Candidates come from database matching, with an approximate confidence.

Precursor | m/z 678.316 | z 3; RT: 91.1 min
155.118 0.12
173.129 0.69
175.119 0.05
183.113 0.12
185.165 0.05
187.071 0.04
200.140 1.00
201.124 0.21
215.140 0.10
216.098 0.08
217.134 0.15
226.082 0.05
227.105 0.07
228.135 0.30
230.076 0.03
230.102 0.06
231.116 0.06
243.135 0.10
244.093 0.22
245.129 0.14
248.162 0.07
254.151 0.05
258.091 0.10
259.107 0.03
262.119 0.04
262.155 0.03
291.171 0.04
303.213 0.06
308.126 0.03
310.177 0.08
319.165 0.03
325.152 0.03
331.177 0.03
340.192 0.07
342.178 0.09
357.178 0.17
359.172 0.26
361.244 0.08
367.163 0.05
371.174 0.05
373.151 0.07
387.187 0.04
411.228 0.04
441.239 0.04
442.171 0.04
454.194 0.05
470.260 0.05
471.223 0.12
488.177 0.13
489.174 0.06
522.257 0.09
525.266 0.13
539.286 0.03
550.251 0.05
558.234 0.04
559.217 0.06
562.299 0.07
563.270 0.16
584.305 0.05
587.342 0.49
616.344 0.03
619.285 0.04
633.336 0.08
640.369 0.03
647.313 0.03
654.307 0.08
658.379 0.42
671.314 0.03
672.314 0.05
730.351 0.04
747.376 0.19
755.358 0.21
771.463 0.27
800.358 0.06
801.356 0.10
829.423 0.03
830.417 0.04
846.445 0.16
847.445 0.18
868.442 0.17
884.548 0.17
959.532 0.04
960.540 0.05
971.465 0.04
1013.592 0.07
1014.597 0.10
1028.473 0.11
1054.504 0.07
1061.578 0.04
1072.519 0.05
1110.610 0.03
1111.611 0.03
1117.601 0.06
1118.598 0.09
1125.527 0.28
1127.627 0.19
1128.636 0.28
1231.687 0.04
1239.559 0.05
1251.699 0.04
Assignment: SLEGYPFNPC(+57.02)LTESQYK, probability 99%
PTMs: carbamidomethylation on C10
Calculated mass: 2031.9248 Da
Bonds covered: 12 of 16
Precursor neutral mass: 2031.926 Da
Order taken from the database: S1-L2, E3-G4, S14-Q15, Y16-K17
Assignments: 310.177 [y2], 525.266 [y4], 654.307 [y5], 755.358 [y6], 868.442 [y7], 1028.473 [y8], 1125.527 [y9], 563.270 [y9^2], 1239.559 [y10], 201.124 [b2], 387.187 [b4], 550.251 [b5], 647.313 [b6], 183.113 [b2-H2O], 173.129 [a2], 522.257 [a5], 672.314 [precursor-H2O^3], 359.172 [int(PFN)], 371.174 [int(PC(+57.02)L)]
Likely also present: NINELIAPELTK/2 at m/z 677.88, with 228.135 [b2], 248.162 [y2], 342.178 [b3], 361.244 [y3], 471.223 [b4], 584.305 [b5], 587.342 [y5], 658.379 [y6], 771.463 [y7], 884.548 [y8], 1013.592 [y9], 1127.627 [y10]

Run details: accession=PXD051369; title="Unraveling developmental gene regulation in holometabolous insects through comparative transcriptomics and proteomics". Sample source (organism): Bombyx mori. Conditions of this sample: material: whole animal; time: egg, freshly laid (white); stage: egg. Peptides were produced with trypsin as the protease. Which instrument and fragmentation? Orbitrap Exploris 480 and HCD.